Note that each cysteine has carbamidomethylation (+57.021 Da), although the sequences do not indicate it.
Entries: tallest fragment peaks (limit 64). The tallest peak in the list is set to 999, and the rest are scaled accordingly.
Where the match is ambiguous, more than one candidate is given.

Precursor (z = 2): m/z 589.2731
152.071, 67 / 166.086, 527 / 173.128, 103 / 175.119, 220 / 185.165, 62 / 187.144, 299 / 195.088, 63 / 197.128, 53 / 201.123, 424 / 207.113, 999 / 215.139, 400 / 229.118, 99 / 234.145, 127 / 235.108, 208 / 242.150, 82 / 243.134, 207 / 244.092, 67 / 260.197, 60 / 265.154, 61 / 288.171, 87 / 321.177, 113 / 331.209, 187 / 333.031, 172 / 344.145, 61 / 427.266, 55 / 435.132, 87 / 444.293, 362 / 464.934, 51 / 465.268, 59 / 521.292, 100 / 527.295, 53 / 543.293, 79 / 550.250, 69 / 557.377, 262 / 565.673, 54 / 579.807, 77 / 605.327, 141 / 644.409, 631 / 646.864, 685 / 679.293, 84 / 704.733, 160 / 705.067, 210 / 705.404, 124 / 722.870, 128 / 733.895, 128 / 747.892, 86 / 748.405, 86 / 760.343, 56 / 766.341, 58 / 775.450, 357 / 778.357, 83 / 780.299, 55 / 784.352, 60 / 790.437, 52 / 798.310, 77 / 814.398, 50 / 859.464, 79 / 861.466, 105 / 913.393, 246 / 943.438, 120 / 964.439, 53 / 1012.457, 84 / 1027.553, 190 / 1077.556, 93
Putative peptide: SFEEKYEVF (prob. 0.98)
PTMs: none | Explained intensity: 24% | Bond coverage: 5 of 8 | Protein: Serine-protein kinase ATM (ATM, Q13315) | Precursor neutral mass: 1176.532 Da | Specificity: one end was not made by the enzyme | Residues whose order the peaks leave open: S1-F2, E4-Y6
Matched peaks:
  166.086 y1
  265.154 y2
  814.398 y6
  943.438 y7
  235.108 b2
  784.352 b6
  913.393 b7
  1012.457 b8
  766.341 b6-H2O
  207.113 a2
  550.250 internal EEKY

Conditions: The sample comes from Homo sapiens. Protein digestion was performed with trypsin. Measured on Orbitrap Exploris 480. Note that fragments of known charge are reported as if singly charged.